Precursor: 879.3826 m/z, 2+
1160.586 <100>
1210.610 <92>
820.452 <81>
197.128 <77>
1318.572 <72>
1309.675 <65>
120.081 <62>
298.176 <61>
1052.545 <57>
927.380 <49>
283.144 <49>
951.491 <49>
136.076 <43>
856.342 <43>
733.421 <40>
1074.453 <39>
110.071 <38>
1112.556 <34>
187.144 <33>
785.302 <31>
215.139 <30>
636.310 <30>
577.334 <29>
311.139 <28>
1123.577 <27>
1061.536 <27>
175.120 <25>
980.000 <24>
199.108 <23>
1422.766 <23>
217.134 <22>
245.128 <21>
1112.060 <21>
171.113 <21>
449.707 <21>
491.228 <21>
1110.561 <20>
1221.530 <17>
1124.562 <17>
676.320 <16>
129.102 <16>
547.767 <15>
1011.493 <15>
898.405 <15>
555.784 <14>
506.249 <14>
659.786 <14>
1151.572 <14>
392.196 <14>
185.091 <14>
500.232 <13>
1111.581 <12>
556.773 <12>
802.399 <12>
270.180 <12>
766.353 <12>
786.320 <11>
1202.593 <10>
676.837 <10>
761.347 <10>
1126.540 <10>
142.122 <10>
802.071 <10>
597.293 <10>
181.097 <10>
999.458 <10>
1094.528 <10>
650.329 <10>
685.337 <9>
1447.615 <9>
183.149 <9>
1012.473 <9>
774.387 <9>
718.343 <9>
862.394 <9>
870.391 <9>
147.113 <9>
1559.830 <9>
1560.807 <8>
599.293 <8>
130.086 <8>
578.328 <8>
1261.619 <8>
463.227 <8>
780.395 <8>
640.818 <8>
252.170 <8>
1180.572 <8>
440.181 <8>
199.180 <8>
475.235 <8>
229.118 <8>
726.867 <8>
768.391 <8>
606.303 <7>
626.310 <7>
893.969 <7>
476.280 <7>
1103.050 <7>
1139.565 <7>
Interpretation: YFEPFFAAC(mmts)PSYGGR
P(correct): 0.99
Formula: C83H108N18O21S2 | Mass error: +7.3 ppm | Share of listed intensity explained: 24% | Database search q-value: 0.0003 | Species: Rattus norvegicus | Precursor neutral mass: 1756.751 Da
Fragment matches:
1318.57 → y12
120.08 → imm. F
927.38 → y9
283.14 → a2
136.08 → imm. Y
856.34 → y8
1074.45 → y10
785.30 → y7
636.31 → y6
311.14 → b2
175.12 → y1
1221.53 → y11
659.79 → y12++
392.20 → int PFF
1447.62 → y13
440.18 → b3
Another precursor seems to contribute: LTTPTYGDLNHLVSATMSGVTTSLR (3+), giving b2 215.14, y4 476.28, y5 577.33, y7 733.42, y8 820.45, y9 951.49, y10 1052.55, y11 1123.58, y12 1210.61, y13 1309.68, y14 1422.77, y15 1559.83

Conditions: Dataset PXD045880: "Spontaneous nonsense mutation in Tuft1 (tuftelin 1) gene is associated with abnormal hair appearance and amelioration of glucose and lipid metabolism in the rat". Biological source: Rattus norvegicus. Conditions of this sample: strain: BXH6 recombinant inbred; material: liver; genotype: wild type. The digesting enzyme was trypsin. Setup: Orbitrap Exploris 480, HCD.